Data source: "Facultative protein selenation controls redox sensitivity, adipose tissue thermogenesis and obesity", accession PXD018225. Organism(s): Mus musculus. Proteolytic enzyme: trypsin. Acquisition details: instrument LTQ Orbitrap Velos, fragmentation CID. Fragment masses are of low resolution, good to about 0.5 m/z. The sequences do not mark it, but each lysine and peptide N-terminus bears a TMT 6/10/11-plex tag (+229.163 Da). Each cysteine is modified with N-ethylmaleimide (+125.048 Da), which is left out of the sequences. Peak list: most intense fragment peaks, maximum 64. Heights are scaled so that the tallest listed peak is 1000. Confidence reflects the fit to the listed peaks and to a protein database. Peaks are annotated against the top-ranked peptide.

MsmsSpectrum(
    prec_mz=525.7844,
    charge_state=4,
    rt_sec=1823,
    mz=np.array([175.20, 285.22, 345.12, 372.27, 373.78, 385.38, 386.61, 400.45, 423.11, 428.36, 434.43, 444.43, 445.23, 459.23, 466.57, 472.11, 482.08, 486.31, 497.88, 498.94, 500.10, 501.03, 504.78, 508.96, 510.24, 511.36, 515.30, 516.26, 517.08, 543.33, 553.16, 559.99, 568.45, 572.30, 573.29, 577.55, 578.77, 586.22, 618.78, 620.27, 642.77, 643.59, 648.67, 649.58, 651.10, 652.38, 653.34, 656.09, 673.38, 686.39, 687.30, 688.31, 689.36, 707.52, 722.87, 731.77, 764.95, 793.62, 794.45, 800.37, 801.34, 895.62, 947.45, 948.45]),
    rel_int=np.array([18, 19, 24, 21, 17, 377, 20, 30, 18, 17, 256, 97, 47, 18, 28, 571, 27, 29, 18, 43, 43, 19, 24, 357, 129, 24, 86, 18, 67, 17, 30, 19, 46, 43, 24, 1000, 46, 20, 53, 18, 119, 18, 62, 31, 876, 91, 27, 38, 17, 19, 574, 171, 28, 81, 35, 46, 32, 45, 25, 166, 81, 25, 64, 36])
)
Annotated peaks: 345.12 b(1); 385.38 y(6)+++; 434.43 y(7)+++; 472.11 y(8)+++; 508.96 y(5)++; 510.24 y(9)+++; 515.30 b(3); 516.26 b(3) 13C; 572.30 b(4); 577.55 y(6)++; 642.77 b(12)+++ or y(7)-NH3++; 651.10 y(7)++; 687.30 b(5); 688.31 b(5) 13C; 707.52 y(8)++; 764.95 y(9)++; 800.37 b(6); 801.34 b(6) 13C; 947.45 b(7); 948.45 b(7) 13C
Putative IDs:
* DVAGDIFHQQCKR, 0.99
Modifications: only the fixed ones
Formula: C86[13C]8H148N24[15N]2O26S
Error: +4.6 ppm
From protein: Glucose-6-phosphate 1-dehydrogenase X (G6pdx, Q00612)
Position in protein: 375-387
Protein's organism: Mus musculus
Measured neutral mass: 2099.108 Da